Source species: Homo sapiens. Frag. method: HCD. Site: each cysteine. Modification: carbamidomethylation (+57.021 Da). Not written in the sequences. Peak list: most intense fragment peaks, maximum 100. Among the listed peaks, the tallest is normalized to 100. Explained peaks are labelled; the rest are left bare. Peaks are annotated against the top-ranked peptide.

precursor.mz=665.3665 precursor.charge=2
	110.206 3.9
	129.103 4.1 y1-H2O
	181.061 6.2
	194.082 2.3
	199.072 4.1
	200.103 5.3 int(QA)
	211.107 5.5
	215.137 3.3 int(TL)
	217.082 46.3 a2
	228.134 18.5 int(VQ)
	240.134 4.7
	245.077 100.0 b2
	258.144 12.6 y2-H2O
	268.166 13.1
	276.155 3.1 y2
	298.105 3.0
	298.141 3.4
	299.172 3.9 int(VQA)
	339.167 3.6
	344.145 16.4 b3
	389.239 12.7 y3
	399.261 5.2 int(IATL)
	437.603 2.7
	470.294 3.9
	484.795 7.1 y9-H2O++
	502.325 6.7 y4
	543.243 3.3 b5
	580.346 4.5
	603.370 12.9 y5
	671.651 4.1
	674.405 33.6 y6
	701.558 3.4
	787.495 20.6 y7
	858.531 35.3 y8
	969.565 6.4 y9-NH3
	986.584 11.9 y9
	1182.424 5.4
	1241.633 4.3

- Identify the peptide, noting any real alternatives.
  - DEVQAIATLIEK	near certain

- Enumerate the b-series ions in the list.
  b2, b3 and b5.

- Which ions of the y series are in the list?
  y2, y3, y4, y5, y6, y7, y8 and y9.

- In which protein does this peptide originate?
  Coiled-coil domain-containing protein 43 (CCDC43, Q96MW1), residues 98 to 109.